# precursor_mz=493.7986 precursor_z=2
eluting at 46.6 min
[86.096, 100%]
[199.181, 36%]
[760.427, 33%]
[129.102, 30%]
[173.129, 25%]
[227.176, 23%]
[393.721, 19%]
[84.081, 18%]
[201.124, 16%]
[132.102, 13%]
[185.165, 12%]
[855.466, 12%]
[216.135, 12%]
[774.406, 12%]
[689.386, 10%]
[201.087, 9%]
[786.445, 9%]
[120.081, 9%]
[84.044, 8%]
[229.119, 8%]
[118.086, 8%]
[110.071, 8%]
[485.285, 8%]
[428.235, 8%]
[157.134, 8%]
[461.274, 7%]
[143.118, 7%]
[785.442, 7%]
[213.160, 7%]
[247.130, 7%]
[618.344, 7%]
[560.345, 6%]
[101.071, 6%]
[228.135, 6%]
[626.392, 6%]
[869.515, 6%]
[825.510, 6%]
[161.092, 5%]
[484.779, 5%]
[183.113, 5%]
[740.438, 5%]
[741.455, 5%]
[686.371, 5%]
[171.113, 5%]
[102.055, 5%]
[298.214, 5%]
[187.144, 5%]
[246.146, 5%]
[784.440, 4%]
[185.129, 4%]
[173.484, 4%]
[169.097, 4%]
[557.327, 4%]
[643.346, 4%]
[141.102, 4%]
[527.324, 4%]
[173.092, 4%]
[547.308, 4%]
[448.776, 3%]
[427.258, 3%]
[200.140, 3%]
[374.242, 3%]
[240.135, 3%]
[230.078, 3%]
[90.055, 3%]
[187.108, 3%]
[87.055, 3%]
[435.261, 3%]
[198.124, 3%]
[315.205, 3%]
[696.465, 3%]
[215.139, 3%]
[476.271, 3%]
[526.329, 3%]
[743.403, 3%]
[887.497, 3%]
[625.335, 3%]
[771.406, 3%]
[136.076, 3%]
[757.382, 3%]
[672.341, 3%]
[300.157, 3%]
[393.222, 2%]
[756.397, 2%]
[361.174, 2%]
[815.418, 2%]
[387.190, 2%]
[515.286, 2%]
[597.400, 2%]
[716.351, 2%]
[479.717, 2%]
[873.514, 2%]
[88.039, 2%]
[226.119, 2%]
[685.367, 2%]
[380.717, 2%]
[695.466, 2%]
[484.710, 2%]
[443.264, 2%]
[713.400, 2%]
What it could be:
1) LLAEVSKQV (99%)
Mods: none; Formula: C44H79N11O14; Monoisotopic mass: 985.5808 Da; Mass error: +1.9 ppm; Bond coverage: 8 of 8; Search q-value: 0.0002; From protein: Activity-regulated cytoskeleton-associated protein (ARC, Q7LC44); Taxon: Homo sapiens; Measured neutral mass: 985.583 Da; Residues whose order the peaks leave open: none
Interpreted peaks:
mz,ion
84.044,Imm-E-H2O
84.081,Imm-K-NH3
86.096,Imm-L/I
101.071,Imm-Q
102.055,Imm-E
118.086,y1
199.181,a2
227.176,b2
228.135,y2-H2O
229.119,y2-NH3
246.146,y2
298.214,b3
300.157,internal AEV
315.205,internal VSK
374.242,y3
380.717,y7++
387.190,internal AEVS
427.258,b4
435.261,b8++
443.264,y4-H2O
461.274,y4
485.285,precursor-NH3++
526.329,b5
560.345,y5
689.386,y6
741.455,b7
743.403,y7-NH3
760.427,y7
869.515,b8
873.514,y8

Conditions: Biological source: Homo sapiens. Conditions of this sample: run type: fraction series; strain: SK-N-MC expressing HLA-A*02:01; material: cells; health: Ewing sarcoma; treatment: interferon gamma; dose: 100 IU/mL; time: 24 h; extract: HLA class I peptides (bb7.2 immunoprecipitation); fraction: 6. Protease treatment was omitted before the peptides were measured. Mass spectrometer: Orbitrap Fusion. Fragmentation method: HCD.